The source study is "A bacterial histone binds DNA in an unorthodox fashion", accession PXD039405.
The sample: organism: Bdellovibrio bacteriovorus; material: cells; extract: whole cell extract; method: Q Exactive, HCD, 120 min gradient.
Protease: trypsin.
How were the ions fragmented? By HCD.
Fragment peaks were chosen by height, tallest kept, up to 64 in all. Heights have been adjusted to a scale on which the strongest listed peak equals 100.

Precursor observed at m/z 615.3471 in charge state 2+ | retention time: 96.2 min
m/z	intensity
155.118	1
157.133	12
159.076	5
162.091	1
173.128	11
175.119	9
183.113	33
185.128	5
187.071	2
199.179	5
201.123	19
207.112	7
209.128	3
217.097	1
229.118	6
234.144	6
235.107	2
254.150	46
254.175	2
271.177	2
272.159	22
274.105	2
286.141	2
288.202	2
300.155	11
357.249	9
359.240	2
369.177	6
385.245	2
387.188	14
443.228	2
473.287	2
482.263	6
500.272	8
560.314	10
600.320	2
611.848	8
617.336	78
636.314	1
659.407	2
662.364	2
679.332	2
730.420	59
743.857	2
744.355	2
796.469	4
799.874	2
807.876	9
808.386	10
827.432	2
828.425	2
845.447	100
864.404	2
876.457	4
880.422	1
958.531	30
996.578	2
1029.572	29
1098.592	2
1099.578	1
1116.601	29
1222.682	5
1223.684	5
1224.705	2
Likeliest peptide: ISAIDIGSNAIR, 0.95
Mods: none | Calculated mass: 1228.6776 Da | Explained intensity: 84%
Identified fragments: {"175.119": "y_1", "288.202": "y_2", "359.240": "y_3", "473.287": "y_4", "560.314": "y_5", "617.336": "y_6", "730.420": "y_7", "845.447": "y_8", "958.531": "y_9", "1029.572": "y_10", "1116.601": "y_11", "201.123": "b_2", "272.159": "b_3", "385.245": "b_4", "500.272": "b_5", "271.177": "y_2-NH3", "827.432": "y_8-H2O", "828.425": "y_8-NH3", "1098.592": "y_11-H2O", "1099.578": "y_11-NH3", "183.113": "b_2-H2O", "254.150": "b_3-H2O", "482.263": "b_5-H2O", "173.128": "a_2", "357.249": "a_4", "157.133": "int. AI-CO", "159.076": "int. SA", "185.128": "int. AI", "229.118": "int. ID", "286.141": "int. DIG", "300.155": "int. AID", "387.188": "int. SAID"}